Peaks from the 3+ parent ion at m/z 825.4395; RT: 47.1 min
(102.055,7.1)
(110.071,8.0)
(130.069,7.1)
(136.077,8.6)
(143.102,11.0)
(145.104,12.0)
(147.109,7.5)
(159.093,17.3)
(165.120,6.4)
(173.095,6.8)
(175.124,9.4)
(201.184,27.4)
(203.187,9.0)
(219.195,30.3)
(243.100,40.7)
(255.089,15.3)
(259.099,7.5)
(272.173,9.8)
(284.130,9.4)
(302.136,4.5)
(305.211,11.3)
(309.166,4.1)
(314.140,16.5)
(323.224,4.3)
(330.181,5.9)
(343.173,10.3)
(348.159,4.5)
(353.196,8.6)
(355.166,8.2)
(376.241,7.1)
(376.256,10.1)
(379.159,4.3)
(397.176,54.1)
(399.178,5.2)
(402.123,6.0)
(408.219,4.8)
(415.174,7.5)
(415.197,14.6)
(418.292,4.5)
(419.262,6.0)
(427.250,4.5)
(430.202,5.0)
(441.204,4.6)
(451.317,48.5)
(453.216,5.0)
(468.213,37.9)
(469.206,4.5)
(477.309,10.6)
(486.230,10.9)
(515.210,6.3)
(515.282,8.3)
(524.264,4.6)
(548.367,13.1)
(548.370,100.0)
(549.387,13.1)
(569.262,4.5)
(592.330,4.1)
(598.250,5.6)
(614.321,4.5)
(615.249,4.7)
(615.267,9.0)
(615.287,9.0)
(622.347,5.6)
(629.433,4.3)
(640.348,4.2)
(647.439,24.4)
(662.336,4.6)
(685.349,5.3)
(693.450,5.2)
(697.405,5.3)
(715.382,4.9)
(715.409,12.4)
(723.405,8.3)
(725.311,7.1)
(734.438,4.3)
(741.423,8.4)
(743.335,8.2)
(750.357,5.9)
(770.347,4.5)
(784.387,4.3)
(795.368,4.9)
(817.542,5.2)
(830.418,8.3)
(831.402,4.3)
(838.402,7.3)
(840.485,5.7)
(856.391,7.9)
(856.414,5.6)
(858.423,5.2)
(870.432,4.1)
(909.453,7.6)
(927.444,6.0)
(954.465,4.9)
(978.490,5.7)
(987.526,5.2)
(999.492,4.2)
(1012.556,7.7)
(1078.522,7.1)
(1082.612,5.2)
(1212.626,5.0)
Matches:
- (+42.01)-AEATAEQLAATTINDDGIVPK(+304.21) - 99%
Mods: acetylation on the N-terminus and an iTRAQ 8-plex tag on K21
Chemical formula: C99[13C]7H176N27[15N]O39
Precursor error: +4.5 ppm
Explained intensity: 40%
Bonds covered: 11 of 20
Neutral mass: 2473.297 Da
Peak annotations:
- 451.317: y1 +K(+304.21)
- 548.370: y2 +P
- 647.439: y3 +V
- 817.542: y5 +GI
- 243.100: b2 +(+42.01)-AE
- 314.140: b3 +A
- 415.174: b4 +T
- 615.267: b6 +AE
- 743.335: b7 +Q
- 856.414: b8 +L
- 927.444: b9 +A
- 629.433: y3-H2O
- 397.176: b4-H2O
- 468.213: b5-H2O
- 725.311: b7-H2O
- 838.402: b8-H2O
- 302.136: EAT internal
- 102.055: E immonium
- 305.211: intact tag

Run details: Sample origin: Arachis hypogaea. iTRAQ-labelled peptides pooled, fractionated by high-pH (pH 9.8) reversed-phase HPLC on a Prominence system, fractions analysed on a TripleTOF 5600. The protein sample was treated with trypsin for digestion. For these measurements the instrument was TripleTOF 5600.